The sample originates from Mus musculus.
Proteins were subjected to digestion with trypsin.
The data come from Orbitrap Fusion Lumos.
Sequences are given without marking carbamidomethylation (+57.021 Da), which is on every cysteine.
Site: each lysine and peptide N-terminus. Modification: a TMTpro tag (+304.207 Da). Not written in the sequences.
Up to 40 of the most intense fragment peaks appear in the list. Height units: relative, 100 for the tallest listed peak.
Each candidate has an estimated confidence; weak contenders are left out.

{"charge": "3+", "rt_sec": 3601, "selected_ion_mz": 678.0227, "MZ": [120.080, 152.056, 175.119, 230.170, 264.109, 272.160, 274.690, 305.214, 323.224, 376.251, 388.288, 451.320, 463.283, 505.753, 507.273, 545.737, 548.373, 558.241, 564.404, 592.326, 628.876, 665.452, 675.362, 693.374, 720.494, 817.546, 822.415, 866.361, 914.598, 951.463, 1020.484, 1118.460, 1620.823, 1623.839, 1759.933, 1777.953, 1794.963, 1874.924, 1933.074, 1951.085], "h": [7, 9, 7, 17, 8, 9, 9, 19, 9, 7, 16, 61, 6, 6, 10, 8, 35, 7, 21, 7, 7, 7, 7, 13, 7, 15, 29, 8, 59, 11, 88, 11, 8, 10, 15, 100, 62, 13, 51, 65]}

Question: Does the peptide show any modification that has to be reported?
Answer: Yes, the peptide has phosphorylation on S6.

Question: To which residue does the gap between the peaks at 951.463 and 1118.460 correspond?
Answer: The peaks are 166.997 apart, matching serine (S) with phosphorylation with residue mass 166.998.

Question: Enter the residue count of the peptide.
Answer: It contains 12 residues.

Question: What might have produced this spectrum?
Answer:
#1 SDCQRS(+79.97)PPGVLK - 99%

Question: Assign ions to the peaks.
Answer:
* 451.320 = y1
* 564.404 = y2
* 720.494 = y4
* 817.546 = y5
* 914.598 = y6
* 507.273 = b2
* 951.463 = b5
* 1118.460 = b6
* 1020.484 = b6-H3PO4
* 305.214 = whole tag